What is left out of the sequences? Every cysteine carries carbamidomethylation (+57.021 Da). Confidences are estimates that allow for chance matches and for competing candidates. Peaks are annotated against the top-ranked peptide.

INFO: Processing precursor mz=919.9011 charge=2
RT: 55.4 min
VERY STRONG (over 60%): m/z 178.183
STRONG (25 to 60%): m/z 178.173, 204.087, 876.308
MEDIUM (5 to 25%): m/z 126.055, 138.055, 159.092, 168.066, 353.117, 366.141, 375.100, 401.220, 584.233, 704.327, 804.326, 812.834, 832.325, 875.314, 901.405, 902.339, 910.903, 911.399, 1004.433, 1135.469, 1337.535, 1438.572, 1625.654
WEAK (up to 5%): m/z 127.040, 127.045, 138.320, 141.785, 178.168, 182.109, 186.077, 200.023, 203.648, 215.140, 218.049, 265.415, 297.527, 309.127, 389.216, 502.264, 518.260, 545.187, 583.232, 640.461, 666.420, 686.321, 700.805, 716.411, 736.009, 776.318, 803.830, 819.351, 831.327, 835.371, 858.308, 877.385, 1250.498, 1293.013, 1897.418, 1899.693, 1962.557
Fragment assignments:
y3 389.216
y4 518.260
y7 819.351
y9 1004.433
y11 1250.498
y12 1337.535
y13 1438.572
y14²⁺ 812.834
b2 215.140
b3 401.220
b4 502.264
b6 704.327
b7 835.371
b10 1135.469
y14-H2O²⁺ 803.830
y14-NH3²⁺ 804.326
b6-H2O 686.321
prec-H2O²⁺ 910.903
W immonium 159.092
Peptide call: TLWTSDMQGDGEEQNK - secure, 99%
Modifications: none
Formula: C75H115N21O31S
Monoisotopic mass: 1837.7789 Da
Explained intensity: 25%
Bonds covered: 10 of 15
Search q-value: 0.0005
Neutral mass: 1837.788 Da
Order not shown by the fragments: T1-L2, Q8-G9, G11-E12, Q14-K16

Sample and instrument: Experimental condition: organism: Mus musculus; material: brain; treatment: fucosidase. Protease: trypsin. MS/MS on Orbitrap Fusion Lumos, fragmentation by HCD.